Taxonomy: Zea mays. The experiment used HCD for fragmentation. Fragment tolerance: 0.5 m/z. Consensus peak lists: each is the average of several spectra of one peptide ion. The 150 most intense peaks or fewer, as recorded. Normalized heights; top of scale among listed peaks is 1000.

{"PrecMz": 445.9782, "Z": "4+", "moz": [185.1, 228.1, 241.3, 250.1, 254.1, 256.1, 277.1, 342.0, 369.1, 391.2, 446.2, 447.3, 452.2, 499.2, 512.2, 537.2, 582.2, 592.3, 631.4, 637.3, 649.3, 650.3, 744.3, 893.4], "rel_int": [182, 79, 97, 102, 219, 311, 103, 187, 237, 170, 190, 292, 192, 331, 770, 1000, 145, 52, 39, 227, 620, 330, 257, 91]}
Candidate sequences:
1. LRPDQDYLMHISHR (probable)
Modified residues: none
Organism: Zea mays
Order not fixed by the main ion series: L1-Y7, L8-M9, I11-R14
Assigned peaks: 512.2 is y4, 582.2 is a5, 592.3 is b5-H2O, 631.4 is y5-H2O, 649.3 is y5, 893.4 is y7